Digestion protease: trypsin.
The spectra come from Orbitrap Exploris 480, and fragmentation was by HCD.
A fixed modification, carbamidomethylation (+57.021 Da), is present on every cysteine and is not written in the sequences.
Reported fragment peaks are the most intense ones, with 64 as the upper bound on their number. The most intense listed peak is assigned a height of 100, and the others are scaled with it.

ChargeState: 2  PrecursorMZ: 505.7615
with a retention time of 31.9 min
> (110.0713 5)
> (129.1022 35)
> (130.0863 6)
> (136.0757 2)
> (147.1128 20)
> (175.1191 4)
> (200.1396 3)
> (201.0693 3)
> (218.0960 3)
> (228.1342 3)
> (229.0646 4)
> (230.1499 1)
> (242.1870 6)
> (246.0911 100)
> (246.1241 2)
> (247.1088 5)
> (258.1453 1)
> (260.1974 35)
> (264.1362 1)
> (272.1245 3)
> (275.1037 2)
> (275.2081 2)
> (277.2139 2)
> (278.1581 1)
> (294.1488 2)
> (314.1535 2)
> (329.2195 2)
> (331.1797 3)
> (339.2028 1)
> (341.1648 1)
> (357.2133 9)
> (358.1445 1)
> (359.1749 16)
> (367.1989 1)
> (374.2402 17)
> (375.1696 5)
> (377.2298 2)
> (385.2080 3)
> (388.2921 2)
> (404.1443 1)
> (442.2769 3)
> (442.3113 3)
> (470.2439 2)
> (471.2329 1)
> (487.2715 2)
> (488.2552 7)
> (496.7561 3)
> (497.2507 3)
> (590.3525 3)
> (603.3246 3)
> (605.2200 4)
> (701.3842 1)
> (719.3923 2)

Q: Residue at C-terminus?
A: Lysine, symbol K.

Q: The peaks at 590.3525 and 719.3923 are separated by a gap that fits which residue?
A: The observed gap, 129.0398, agrees with the residue mass of glutamate (E), 129.0426.

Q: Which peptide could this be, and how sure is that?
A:
1. QYESDLKK - 0.98

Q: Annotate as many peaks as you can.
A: y1-H2O+ 129.1022, y1+ 147.1128, y1-NH3+ 130.0863, b5-H2O+ 605.2200, parent-NH3++ 497.2507, y5+ 590.3525, parent-H2O++ 496.7561, y2+ 275.2081, y6+ 719.3923, imm(Y) 136.0757, b2-NH3+ 275.1037, y3+ 388.2921, y6-H2O+ 701.3842, a2+ 264.1362, b3-NH3+ 404.1443

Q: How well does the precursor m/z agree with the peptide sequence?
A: The error is +0.4 ppm, given a calculated m/z of 505.7613.